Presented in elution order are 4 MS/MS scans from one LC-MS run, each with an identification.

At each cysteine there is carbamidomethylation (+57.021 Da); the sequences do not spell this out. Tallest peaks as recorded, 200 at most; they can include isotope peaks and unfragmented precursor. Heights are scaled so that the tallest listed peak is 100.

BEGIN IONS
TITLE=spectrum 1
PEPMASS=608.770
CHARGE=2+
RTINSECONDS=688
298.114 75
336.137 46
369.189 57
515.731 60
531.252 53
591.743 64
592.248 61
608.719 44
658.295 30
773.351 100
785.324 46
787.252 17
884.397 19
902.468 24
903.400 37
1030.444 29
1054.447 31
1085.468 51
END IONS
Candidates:
- WQENQDPSGR (90%)
Fragment ions: b2-NH3 at 298.114 | y9++ at 515.731 | y5 at 531.252 | y7 at 773.351 | y8-H2O at 884.397 | y9 at 1030.444

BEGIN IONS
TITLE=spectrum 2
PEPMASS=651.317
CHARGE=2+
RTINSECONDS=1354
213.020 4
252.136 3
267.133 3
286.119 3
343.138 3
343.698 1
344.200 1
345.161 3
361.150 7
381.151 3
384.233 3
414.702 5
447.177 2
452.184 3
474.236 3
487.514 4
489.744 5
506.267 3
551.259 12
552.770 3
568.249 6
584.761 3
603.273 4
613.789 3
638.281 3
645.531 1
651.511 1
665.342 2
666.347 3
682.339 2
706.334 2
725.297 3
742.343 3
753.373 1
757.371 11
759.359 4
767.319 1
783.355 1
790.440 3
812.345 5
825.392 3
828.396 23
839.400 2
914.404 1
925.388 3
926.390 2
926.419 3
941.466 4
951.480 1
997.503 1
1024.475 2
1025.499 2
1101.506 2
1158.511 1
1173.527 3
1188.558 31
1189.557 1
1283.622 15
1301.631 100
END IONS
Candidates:
- LSCIAHNEVMK (99%)
Fragment ions: b3-H2O at 343.138 | b3 at 361.150 | int HNE at 381.151 | y7++ at 414.702 | int AHNE at 452.184 | b4 at 474.236 | y4 at 506.267 | y9++ at 551.259 | y5-NH3 at 603.273 | b6 at 682.339 | y6 at 757.371 | y7 at 828.396 | y8 at 941.466 | b9 at 1024.475 | y9 at 1101.506 | y10 at 1188.558 | y10 13C at 1189.557 | precursor at 1301.631

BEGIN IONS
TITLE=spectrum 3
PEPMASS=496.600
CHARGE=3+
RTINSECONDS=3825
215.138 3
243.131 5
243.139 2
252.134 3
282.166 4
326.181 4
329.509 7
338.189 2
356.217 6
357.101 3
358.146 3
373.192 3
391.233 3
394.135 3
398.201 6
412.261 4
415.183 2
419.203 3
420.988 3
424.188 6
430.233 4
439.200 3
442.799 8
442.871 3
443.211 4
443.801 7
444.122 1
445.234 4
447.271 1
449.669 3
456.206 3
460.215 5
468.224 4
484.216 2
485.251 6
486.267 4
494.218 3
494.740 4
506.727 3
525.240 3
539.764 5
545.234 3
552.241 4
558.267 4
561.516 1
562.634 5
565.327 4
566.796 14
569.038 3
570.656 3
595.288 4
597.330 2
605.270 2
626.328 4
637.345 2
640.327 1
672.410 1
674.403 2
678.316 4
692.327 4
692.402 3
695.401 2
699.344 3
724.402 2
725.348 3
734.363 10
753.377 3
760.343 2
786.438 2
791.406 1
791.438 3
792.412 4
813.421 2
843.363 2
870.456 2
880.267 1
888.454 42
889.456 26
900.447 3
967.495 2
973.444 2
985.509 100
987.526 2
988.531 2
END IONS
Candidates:
- IELFPPGHYLSSK (99%)
Fragment ions: a2 at 215.138 | b2 at 243.131 | int PPG at 252.134 | b3 at 356.217 | y10++ at 566.796 | y5 at 597.330 | y7 at 791.406 | y8-H2O at 870.456 | y8 at 888.454 | y8 13C at 889.456 | y9-H2O at 967.495 | y9 at 985.509

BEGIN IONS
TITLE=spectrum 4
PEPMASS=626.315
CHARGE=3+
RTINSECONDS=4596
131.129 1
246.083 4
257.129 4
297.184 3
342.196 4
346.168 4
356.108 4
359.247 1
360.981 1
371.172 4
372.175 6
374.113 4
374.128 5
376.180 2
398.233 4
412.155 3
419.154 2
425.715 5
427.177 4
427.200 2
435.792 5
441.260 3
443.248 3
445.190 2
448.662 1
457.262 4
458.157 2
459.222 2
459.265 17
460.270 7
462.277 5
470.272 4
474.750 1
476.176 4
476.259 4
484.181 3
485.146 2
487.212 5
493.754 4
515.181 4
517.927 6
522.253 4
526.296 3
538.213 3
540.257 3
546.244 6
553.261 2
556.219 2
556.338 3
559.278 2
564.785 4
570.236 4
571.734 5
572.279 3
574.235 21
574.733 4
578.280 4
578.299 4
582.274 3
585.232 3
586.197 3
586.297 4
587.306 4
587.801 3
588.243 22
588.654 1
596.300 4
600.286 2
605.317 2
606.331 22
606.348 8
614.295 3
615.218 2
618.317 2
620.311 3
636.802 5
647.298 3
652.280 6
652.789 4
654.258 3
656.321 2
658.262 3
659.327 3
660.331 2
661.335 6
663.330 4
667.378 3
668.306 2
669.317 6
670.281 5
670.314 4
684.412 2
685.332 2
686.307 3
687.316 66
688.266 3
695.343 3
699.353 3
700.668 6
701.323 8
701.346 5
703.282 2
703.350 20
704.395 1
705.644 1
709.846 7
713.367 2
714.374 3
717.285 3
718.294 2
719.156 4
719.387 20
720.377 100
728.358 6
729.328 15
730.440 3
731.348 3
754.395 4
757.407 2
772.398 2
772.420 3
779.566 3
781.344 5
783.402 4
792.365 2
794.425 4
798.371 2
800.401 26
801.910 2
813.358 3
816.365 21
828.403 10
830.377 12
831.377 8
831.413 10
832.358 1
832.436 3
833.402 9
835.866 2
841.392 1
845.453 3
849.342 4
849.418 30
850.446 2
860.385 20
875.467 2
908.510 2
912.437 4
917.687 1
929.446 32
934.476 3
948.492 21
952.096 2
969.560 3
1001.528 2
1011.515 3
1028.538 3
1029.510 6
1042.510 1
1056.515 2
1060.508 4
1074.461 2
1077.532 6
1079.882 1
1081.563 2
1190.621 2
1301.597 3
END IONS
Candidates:
- VTDEELLEVENFVNAR (99%)
Fragment ions: int EEL at 372.175 | b4-H2O at 427.177 | b4 at 445.190 | y4 at 459.265 | y4 13C at 460.270 | y8++ at 474.750 | b5-H2O at 556.219 | b5 at 574.235 | y10-NH3++ at 587.306 | y5 at 606.331 | precursor-H2O+++ at 620.311 | a6 at 659.327 | b6-H2O at 669.317 | b6 at 687.316 | y6-NH3 at 703.350 | y6 at 720.377 | y13-H2O++ at 772.398 | b7 at 800.401 | y7-H2O at 831.413 | y7 at 849.418 | b8 at 929.446 | y8 at 948.492 | y9-NH3 at 1060.508 | y9 at 1077.532 | y10 at 1190.621

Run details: Sample organism: Flavobacterium johnsoniae. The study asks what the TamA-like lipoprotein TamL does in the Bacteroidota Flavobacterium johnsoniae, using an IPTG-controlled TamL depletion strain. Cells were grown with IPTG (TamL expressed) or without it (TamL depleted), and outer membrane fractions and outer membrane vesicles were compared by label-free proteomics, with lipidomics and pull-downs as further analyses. The sample: medium: CYE medium. Proteins were cut into peptides with trypsin. The measurements were made on timsTOF Pro.